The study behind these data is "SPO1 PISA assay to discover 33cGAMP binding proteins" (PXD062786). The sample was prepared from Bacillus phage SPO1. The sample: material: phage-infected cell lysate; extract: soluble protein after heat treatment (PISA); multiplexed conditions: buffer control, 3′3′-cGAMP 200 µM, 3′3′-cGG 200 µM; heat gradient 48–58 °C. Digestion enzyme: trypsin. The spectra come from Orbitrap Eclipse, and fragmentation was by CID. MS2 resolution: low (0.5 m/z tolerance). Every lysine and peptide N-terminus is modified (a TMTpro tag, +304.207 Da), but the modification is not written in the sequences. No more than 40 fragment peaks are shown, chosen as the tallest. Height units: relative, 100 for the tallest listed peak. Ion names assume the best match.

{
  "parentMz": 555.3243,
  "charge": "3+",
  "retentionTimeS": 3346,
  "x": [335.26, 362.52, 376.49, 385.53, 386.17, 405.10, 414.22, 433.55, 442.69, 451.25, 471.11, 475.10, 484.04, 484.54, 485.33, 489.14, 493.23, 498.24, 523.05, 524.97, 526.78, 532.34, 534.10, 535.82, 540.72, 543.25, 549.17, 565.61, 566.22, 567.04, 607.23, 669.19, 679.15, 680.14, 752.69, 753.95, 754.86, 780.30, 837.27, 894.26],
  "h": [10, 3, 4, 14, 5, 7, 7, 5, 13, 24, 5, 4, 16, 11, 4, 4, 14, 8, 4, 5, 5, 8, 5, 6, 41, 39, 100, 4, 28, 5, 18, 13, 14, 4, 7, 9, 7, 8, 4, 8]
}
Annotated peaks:
451.25	y1 +K
566.22	y2 +D
679.15	y3 +I
780.30	y4 +T
837.27	y5 +G
894.26	y6 +G
498.24	y7²⁺ +T
475.10	b2 +GL
532.34	b3 +G
669.19	b4 +H
335.26	b4²⁺
385.53	b5²⁺ +T
414.22	b6²⁺ +G
442.69	b7²⁺ +G
493.23	b8²⁺ +T
607.23	b10²⁺ +ID
484.04	b8-H2O²⁺
540.72	b9-H2O²⁺
567.04	y2 isotope
680.14	y3 isotope
Top candidate: GLGHTGGTIDK
Confidence: very strong
Mods: only the fixed ones; Elemental formula: C60[13C]14H124N16[15N]4O22; Intensity explained: 52%; Bonds covered: 9 of 10; Observed mass: 1662.951 Da; Order not fixed by the main ion series: G1-L2